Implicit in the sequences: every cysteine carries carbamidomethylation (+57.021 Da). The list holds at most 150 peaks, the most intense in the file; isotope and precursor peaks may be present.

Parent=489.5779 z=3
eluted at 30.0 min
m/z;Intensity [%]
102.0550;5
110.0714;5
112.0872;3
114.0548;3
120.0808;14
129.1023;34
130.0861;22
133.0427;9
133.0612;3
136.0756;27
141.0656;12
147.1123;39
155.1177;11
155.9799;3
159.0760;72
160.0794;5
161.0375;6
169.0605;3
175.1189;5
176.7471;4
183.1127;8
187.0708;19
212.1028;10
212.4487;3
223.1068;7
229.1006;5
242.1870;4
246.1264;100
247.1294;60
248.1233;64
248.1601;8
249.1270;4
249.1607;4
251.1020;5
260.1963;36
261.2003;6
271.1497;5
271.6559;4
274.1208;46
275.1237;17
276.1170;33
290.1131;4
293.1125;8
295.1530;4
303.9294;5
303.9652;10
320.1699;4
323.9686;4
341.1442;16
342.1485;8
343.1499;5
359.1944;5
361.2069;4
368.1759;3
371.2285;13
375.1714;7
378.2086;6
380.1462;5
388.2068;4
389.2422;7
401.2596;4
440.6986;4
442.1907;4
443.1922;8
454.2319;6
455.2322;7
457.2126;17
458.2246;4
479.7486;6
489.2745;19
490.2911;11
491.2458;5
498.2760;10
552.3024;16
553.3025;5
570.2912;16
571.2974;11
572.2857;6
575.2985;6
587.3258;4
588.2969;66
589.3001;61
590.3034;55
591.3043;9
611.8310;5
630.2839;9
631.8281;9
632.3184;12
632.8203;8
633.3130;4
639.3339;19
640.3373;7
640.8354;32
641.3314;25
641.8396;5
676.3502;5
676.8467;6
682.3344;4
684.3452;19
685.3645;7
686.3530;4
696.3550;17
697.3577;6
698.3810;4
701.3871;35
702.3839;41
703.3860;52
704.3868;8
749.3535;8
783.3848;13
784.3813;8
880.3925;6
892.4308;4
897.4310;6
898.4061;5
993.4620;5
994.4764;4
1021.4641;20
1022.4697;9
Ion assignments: immonium E at 102.0550; immonium R-NH3 at 112.0872; y1-H2O at 129.1023; y1-NH3 at 130.0861; immonium Y at 136.0756; y1 at 147.1123; a2 at 159.0760; a2 iso1 at 160.0794; b2-H2O at 169.0605; b2 at 187.0708; y2-H2O at 242.1870; y2 at 260.1963; y2 iso1 at 261.2003; y5²⁺ at 320.1699; y3-H2O at 371.2285; int(SYE) at 380.1462; y3 at 389.2422; b4 at 457.2126; int(NRLN) at 498.2760; y4 at 552.3024; y4 iso1 at 553.3025; b5 at 570.2912; b5 iso1 at 571.2974; y10-NH3²⁺ at 575.2985; y11-H2O²⁺ at 631.8281; y11-NH3²⁺ at 632.3184; y11-NH3²⁺ iso1 at 632.8203; y5 at 639.3339; y5 iso1 at 640.3373; y11²⁺ at 640.8354; y11²⁺ iso1 at 641.3314; y12²⁺ at 676.3502; y12²⁺ iso1 at 676.8467; b6 at 684.3452; y6 at 696.3550; y6 iso1 at 697.3577; y7 at 783.3848; y7 iso1 at 784.3813; y8-NH3 at 880.3925; y8 at 897.4310; b9-NH3 at 898.4061
Best hit: DANRLNSGSYELK
How sure: almost certain, 99%
PTMs: none; Chemical formula: C61H99N19O23; Calculated monoisotopic mass: 1465.7161 Da; Precursor mass error: -2.9 ppm; Matched intensity: 36%; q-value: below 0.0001; Measured neutral mass: 1465.712 Da

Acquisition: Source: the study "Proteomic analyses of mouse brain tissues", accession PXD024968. The sample derives from Mus musculus. Tissue proteins run briefly into an SDS-PAGE gel, single band excised, trypsin digested; label-free shotgun LC-MS/MS on a Q Exactive HF; Mascot search against mouse SwissProt. Cleaved with trypsin. Instrument: Q Exactive HF, HCD.